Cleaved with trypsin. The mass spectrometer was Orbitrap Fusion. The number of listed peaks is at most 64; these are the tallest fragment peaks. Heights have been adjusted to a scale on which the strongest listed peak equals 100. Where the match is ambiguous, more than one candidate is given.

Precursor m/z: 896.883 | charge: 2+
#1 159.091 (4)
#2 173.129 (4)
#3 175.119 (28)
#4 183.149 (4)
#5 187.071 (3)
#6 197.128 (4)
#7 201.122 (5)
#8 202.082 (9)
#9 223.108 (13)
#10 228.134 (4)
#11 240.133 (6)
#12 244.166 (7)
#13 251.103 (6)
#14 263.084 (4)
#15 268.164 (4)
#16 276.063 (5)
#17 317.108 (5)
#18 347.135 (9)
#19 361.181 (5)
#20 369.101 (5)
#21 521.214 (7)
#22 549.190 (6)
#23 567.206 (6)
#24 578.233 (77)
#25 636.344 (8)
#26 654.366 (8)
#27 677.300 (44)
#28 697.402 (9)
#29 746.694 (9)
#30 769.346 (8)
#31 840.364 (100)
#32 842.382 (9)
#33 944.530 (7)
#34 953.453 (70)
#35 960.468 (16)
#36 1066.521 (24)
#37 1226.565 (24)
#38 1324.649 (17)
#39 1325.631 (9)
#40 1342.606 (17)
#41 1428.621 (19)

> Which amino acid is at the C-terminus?
R (arginine).

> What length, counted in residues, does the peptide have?
Its length is 15 residues.

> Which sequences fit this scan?
YSNSDC[Carbamidomethyl]IIYVGC[Carbamidomethyl]GER
Reliability: 99%
Could also be: nothing close

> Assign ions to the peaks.
y1 at 175.119, y3 at 361.181, y4 at 521.214, y5 at 578.233, y6 at 677.300, y7 at 840.364, y8 at 953.453, y9 at 1066.521, y10 at 1226.565, y12 at 1428.621, b2 at 251.103, b5 at 567.206, b3-H2O at 347.135, b5-H2O at 549.190, a2 at 223.108, internal-GE at 187.071, internal-SN at 202.082, internal-DC[Carbamidomethyl] at 276.063, internal-NSD at 317.108

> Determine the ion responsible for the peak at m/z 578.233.
At m/z 578.233: y5, corresponding to the last 5 residues (GCGER), charge 1+.

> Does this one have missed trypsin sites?
None were missed.

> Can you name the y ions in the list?
y1, y3, y4, y5, y6, y7, y8, y9, y10 and y12.